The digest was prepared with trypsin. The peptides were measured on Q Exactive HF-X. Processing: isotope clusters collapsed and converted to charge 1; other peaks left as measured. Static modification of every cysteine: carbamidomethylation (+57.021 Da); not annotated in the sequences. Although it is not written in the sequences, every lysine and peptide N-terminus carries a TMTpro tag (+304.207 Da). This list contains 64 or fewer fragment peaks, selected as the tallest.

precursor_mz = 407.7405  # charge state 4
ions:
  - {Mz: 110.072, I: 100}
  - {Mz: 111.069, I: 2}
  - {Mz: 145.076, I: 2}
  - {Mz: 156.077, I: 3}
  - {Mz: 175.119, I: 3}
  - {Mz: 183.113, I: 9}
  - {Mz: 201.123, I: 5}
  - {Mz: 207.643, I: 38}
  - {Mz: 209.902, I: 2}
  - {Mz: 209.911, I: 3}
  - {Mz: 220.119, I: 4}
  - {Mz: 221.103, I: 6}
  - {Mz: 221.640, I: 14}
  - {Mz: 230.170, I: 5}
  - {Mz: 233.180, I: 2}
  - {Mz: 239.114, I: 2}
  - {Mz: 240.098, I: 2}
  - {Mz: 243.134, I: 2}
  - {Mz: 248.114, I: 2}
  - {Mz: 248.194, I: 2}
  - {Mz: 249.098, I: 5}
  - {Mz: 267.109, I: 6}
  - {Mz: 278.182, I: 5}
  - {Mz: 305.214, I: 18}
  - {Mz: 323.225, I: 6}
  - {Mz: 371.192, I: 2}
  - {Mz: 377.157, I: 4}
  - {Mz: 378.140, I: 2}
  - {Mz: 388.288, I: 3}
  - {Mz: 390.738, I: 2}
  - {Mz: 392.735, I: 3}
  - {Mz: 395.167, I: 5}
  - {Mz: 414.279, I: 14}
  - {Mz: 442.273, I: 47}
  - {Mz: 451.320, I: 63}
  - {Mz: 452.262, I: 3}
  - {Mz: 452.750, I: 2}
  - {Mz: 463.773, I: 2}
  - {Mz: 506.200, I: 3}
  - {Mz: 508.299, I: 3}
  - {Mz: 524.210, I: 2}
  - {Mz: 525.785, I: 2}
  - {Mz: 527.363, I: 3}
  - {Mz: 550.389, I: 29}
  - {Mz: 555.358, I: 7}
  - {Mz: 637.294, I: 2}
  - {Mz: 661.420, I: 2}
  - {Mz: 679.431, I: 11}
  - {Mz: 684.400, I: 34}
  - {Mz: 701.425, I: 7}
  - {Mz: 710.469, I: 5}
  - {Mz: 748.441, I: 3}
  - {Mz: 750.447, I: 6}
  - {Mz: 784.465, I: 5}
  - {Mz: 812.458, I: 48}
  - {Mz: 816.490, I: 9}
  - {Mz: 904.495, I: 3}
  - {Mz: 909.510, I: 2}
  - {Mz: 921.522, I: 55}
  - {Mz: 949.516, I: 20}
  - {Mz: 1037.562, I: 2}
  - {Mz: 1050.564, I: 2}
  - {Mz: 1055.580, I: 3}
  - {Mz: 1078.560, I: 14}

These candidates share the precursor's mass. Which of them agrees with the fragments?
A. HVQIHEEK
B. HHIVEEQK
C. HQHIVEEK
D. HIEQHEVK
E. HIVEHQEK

Candidate D.

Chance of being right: 0.99
Ion assignments: 451.32 -> y1 +K, 550.39 -> y2 +V, 679.43 -> y3 +E, 816.49 -> y4 +H, 442.27 -> b1 +H, 221.64 -> b1(2+), 555.36 -> b2 +I, 278.18 -> b2(2+), 684.40 -> b3 +E, 812.46 -> b4 +Q, 949.52 -> b5 +H, 1078.56 -> b6 +E, 661.42 -> y3-H2O, 463.77 -> y5-H2O(2+), 1055.58 -> y6-H2O, 414.28 -> a1, 527.36 -> a2, 784.47 -> a4, 921.52 -> a5, 1050.56 -> a6, 239.11 -> HE-CO internal, 243.13 -> IE internal, 249.10 -> HE-H2O internal, 267.11 -> HE internal, 371.19 -> IEQ internal, 377.16 -> EQH-H2O internal, 395.17 -> EQH internal, 524.21 -> EQHE internal, 110.07 -> immonium H, 305.21 -> cleaved tag